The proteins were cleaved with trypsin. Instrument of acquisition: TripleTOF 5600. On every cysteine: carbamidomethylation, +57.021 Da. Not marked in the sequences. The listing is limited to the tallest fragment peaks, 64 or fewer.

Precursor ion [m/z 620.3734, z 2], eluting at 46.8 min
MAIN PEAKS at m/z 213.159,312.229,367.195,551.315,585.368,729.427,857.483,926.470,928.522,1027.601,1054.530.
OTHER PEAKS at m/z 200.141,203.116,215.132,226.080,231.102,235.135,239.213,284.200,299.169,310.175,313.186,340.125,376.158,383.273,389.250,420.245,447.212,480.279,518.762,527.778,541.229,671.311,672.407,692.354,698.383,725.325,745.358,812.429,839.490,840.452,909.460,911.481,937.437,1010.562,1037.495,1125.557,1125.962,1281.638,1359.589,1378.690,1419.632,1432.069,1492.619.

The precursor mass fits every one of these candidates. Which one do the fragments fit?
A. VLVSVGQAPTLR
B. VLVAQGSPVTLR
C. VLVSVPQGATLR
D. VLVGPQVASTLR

Pick B, VLVAQGSPVTLR. b and y ions matched: 5 for A, 9 for B, 5 for C and 5 for D.

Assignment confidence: high, 99%
Assignments:
- b2, 213.159
- internal-LVA, 284.200
- b3, 312.229
- y3, 389.250
- y8-18(2+), 420.245
- b6-17, 551.315
- y5, 585.368
- y6, 672.407
- y7, 729.427
- y8-17, 840.452
- y8, 857.483
- y9-17, 911.481
- y9, 928.522
- y10-17, 1010.562
- y10, 1027.601
Another precursor seems to contribute: LAQNNFALGYK, charge 2, m/z 619.83; its peaks: y2 310.175, b3 313.186, y3 367.195, y4 480.279, y6 698.383, y7 812.429, y8 926.470, y9 1054.530